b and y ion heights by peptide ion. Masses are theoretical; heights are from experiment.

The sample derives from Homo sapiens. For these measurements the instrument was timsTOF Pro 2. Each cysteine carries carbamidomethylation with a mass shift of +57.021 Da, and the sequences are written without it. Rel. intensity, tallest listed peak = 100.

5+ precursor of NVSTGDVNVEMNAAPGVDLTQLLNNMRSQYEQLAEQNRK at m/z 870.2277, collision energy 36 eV
429.743	100 (y7²⁺)
673.315	36 (b7)
787.358	76 (b8)
886.427	69 (b9)
1015.469	99 (b10)
1331.590	36 (b13)
1346.677	22 (y22²⁺)
1402.627	9 (b14)
1424.722	25 (y24²⁺)
1473.249	23 (y25²⁺)

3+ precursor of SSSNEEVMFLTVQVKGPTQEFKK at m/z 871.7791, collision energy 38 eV
505.189	59 (b5)
634.231	100 (b6)
694.898	38 (y12²⁺)
733.300	54 (b7)
801.964	53 (y14²⁺)
864.340	26 (b8)
877.478	58 (y7)
934.499	62 (y8)
941.019	46 (y16²⁺)
990.553	51 (y17²⁺)
1011.409	25 (b9)
1055.074	44 (y18²⁺)
1096.531	68 (b20²⁺)
1119.596	71 (y19²⁺)
1220.133	40 (y21²⁺)

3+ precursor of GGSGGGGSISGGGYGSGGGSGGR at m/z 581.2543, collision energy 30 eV
259.104	9 (b4)
289.162	17 (y3)
316.125	9 (b5)
317.649	15 (y8²⁺)
373.147	16 (b6)
376.194	8 (y4)
427.691	12 (y10²⁺)
433.215	11 (y5)
490.237	36 (y6)
513.223	18 (y13²⁺)
517.200	4 (b8)
547.258	12 (y7)
613.281	12 (y15²⁺)
630.284	2 (b9)
634.290	48 (y8)
691.312	100 (y9)
717.316	12 (b10)
742.330	10 (y19²⁺)
774.338	16 (b11)
814.356	8 (y21²⁺)
831.359	10 (b12)
854.375	17 (y10)
888.381	11 (b13)
911.397	12 (y11)
968.418	7 (y12)
1025.439	7 (y13)
1051.444	9 (b14)
1108.465	2 (b15)
1112.472	10 (y14)
1309.540	9 (b18)
1483.652	2 (y19)

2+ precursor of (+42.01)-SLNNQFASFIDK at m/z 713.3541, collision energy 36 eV
243.134	41 (b2)
357.177	55 (b3)
375.224	15 (y3)
522.292	61 (y4)
609.324	26 (y5)
680.361	100 (y6)
746.347	32 (b6)
817.384	32 (b7)
827.430	50 (y7)
955.488	26 (y8)
1069.531	34 (y9)
1183.574	32 (y10)

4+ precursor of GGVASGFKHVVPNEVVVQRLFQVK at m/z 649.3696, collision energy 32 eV
285.156	43 (b4)
372.188	32 (b5)
374.240	48 (y3)
421.219	62 (b9²⁺)
470.754	73 (b10²⁺)
509.314	54 (y8²⁺)
520.288	51 (b11²⁺)
521.308	41 (y4)
558.848	49 (y9²⁺)
576.278	70 (b7)
634.392	48 (y5)
690.357	41 (b14²⁺)
704.373	7 (b8)
729.925	37 (y12²⁺)
739.891	46 (b15²⁺)
778.451	100 (y13²⁺)
790.493	47 (y6)
827.986	78 (y14²⁺)
841.432	21 (b9)
877.520	53 (y15²⁺)
918.552	21 (y7)
940.500	38 (b10)
946.049	42 (y16²⁺)
1017.620	54 (y8)
1039.568	56 (b11)
1116.689	28 (y9)
1215.757	43 (y10)